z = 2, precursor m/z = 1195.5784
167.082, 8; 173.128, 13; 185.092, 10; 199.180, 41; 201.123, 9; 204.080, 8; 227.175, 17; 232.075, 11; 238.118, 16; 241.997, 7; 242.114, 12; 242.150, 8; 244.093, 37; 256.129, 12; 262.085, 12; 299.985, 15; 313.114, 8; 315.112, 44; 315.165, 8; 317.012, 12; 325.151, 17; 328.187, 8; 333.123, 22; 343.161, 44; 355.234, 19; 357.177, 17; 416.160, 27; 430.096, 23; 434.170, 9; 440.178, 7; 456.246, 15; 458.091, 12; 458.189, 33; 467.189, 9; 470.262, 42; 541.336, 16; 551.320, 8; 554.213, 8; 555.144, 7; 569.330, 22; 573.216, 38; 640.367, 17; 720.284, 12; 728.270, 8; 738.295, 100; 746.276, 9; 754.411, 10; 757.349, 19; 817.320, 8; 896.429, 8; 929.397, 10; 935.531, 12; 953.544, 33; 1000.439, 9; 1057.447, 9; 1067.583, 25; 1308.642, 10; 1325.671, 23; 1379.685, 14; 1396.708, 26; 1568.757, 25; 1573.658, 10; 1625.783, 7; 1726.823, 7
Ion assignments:
199.18: a2
227.18: b2
244.09: int(AGD)
315.11: int(TC[+57.0215]A-H2O)
333.12: int(TC[+57.0215]A)
343.16: int(QDV)
355.23: b3
357.18: int(IQD)
434.17: int(TTC[+57.0215]A)
456.25: int(IQDV)
470.26: b4
541.34: a5
551.32: b5-H2O
569.33: b5
640.37: b6
754.41: b7
935.53: b9-H2O
953.54: b9
1067.58: b10
1308.64: b12-NH3
1325.67: b12
1379.69: b13-NH3
1396.71: b13
1568.76: b15
1625.78: b16
1726.82: b17
Match: LIQDVANKANEEAGDGTTC[+57.0215]ATVL
Probability: 0.99
Not ruled out: none
Modifications: carbamidomethylation on C19
Precursor mass error: -0.4 ppm
Share of listed intensity explained: 50%
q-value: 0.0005
Protein's organism: Caenorhabditis elegans
Observed mass: 2389.142 Da
Peptide ends: one end was not made by the enzyme
Residues whose order the peaks leave open: K8-A9, G14-D15, T18-L23

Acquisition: Sampled organism(s): Caenorhabditis elegans. The sample: strain: syp-4::ha(ie29); gfp::cosa-1(meIs8); genotype: HA-tagged SYP-4, GFP-tagged COSA-1; material: meiotic nuclei from germline; time: young adult (48 hours after L1); medium: peptone-enriched nematode growth medium with E. coli OP50; treatment: bait: anti-HA antibody (SYP-4::HA); extract: anti-HA immunoprecipitation, in-gel digestion. Cleavage enzyme: chymotrypsin.